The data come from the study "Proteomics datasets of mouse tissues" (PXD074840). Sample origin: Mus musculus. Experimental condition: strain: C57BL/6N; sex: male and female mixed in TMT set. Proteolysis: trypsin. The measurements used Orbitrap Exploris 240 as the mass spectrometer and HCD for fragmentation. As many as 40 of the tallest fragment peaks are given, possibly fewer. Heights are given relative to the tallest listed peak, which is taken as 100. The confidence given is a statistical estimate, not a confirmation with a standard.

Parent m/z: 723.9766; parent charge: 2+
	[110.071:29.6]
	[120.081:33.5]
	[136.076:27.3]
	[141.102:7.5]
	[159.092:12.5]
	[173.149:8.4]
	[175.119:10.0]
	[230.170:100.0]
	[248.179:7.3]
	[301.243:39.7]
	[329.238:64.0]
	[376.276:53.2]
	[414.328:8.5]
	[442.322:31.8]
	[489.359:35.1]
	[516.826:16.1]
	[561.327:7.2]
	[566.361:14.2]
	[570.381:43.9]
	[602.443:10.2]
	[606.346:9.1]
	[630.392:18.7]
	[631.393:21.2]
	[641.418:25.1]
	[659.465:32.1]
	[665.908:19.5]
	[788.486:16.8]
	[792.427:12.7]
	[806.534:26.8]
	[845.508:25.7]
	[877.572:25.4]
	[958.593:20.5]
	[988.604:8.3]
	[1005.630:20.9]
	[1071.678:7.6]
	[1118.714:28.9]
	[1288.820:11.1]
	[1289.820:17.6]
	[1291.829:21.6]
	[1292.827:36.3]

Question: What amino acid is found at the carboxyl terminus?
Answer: K, that is, lysine.

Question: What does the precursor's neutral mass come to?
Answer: Neutral mass: 1445.939 Da; formula: (m/z − 1.00728) × 2.

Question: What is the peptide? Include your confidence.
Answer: (tmt)-VIQAFGILK(tmt)
Certainty: firm, 99%

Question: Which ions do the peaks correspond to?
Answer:
376.276 → y1+
489.359 → y2+
602.443 → y3+
659.465 → y4+
806.534 → y5+
877.572 → y6+
1005.630 → y7+
1118.714 → y8+
329.238 → b1+
442.322 → b2+
570.381 → b3+
641.418 → b4+
788.486 → b5+
845.508 → b6+
958.593 → b7+
1071.678 → b8+
988.604 → y7-NH3+
301.243 → a1+
414.328 → a2+
120.081 → imm F
230.170 → cleaved tag

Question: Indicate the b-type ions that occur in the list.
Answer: b1, b2, b3, b4, b5, b6, b7 and b8.